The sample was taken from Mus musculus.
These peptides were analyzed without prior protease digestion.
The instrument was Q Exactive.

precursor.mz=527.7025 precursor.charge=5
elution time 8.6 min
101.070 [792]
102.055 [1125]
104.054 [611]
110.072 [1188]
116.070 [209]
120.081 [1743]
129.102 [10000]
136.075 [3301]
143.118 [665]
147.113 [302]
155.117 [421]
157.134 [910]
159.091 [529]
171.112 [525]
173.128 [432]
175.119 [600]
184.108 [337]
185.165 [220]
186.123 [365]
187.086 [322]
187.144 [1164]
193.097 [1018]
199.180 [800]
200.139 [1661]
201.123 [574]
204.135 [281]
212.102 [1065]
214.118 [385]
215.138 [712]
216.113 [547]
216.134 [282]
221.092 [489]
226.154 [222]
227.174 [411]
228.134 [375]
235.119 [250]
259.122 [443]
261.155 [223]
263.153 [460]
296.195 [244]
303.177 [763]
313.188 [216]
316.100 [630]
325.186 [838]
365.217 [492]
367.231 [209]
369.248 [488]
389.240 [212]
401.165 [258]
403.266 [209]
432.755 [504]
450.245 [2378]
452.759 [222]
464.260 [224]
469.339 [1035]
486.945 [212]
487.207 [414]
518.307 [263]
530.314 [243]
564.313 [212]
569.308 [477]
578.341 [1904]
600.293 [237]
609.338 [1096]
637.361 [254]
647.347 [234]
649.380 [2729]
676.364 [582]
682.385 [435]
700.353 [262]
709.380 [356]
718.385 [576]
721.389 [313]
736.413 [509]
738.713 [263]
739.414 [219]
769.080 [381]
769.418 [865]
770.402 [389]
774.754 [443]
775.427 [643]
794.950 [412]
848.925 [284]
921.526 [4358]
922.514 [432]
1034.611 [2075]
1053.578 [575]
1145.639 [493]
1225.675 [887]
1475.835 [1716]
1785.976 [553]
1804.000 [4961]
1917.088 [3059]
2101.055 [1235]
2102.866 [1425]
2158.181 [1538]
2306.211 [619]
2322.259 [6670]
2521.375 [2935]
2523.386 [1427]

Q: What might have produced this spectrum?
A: LAKYNQILRIEEELGSKAKFAGR (confidence 99%)

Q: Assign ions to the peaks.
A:
175.119  y1
303.177  y3
450.245  y4
578.341  y5
649.380  y6
389.240  y7++
432.755  y8++
921.526  y9
1034.611  y10
564.313  y15+++
1804.000  y16
1917.088  y17
682.385  y18+++
2322.259  y20
774.754  y20+++
1225.675  y21++
2521.375  y22
718.385  b6
736.413  b12++
452.759  y9-NH3++
1145.639  y11-H2O
1785.976  y16-H2O
296.195  b3-NH3
157.134  a2
143.118  internal LG-CO
171.112  internal LG
199.180  internal IL-CO
200.139  internal AK
216.134  internal SK
227.174  internal IL
101.070  Q immonium
102.055  E immonium
120.081  F immonium
136.075  Y immonium

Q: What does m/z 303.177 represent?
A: Peak at m/z 303.177, assigned y3: the last 3 residues (AGR), charge 1+.